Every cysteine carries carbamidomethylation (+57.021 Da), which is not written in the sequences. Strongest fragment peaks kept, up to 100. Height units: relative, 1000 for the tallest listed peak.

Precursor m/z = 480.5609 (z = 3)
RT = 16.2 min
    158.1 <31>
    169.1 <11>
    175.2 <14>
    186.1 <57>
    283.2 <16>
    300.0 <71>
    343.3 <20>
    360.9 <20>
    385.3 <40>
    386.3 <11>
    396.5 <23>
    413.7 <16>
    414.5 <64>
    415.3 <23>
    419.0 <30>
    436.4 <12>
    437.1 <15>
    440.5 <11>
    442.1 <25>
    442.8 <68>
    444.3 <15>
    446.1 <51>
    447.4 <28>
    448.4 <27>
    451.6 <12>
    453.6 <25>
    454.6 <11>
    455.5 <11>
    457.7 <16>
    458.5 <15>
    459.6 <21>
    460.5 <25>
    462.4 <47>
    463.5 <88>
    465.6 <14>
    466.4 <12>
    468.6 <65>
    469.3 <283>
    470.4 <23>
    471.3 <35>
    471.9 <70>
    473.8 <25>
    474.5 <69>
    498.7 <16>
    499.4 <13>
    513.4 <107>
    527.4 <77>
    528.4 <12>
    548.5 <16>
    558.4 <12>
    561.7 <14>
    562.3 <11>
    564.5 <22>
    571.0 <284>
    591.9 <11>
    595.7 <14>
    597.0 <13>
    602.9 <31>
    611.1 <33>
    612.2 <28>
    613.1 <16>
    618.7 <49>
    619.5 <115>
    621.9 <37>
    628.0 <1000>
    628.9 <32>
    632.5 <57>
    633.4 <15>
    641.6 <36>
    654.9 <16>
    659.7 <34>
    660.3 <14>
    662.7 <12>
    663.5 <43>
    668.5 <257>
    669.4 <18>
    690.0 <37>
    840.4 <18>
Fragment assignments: 385.3 y3 +PIR, 513.4 y9^2, 571.0 y10^2 +D, 628.0 y11^2 +N, 663.5 y12^2 +A, 186.1 b2 +NA, 386.3 y3 13C
Candidate: NANDSM[+15.9949]APTHPIR
Est. probability: 0.99
Elemental formula: C58H94N20O21S; Explained intensity: 38%; Bonds covered: 5 of 12; Order not shown by the fragments: S5-H10, P11-R13

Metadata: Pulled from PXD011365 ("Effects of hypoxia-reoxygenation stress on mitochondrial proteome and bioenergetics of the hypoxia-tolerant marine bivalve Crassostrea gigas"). The specimen is from Magallana gigas. Recorded for this sample: material: gill mitochondria; extract: phosphoprotein-enriched mitochondrial proteins. Proteolytic enzyme: trypsin. The technique used to fragment the peptides was CID. Fragment tolerance: 0.5 m/z.